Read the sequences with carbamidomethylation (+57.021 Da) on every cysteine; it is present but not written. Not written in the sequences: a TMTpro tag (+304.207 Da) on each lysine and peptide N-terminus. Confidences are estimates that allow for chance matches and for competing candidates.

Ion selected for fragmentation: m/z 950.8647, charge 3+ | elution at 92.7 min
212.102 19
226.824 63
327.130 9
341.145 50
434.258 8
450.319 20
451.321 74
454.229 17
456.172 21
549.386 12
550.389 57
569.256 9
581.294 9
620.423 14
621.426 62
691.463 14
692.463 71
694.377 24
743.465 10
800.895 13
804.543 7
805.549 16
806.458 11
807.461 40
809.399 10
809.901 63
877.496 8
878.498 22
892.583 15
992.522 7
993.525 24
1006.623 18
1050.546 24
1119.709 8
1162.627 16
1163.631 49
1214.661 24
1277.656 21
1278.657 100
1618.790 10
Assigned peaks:
y1 +K	451.321
y2 +V	550.389
y3 +A	621.426
y4 +A	692.463
y5 +L	805.549
y6 +S	892.583
y7 +N	1006.623
y8 +L	1119.709
b1 +E	434.258
b2 +M(+15.99)	581.294
b3 +L	694.377
b4 +I	807.461
b5 +A	878.498
b6 +D	993.525
b7 +G	1050.546
b8 +I	1163.631
b9 +D	1278.657
b12 +PNE	1618.790
b4-CH4SO	743.465
b9-CH4SO	1214.661
internal PN	212.102
internal DPN	327.130
internal PNE	341.145
internal PNEL	454.229
internal DPNE	456.172
Best match: EM(+15.99)LIADGIDPNELLNSLAAVK
Match confidence: confident, 99%
PTMs: oxidation on M2
Molecular formula: C113[13C]14H214N26[15N]4O40S
Mass error: +0.6 ppm
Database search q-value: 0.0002
Observed mass: 2849.572 Da
Order not shown by the fragments: P10-E12

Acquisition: Digestion was done with trypsin. Spectra from Orbitrap Fusion Lumos.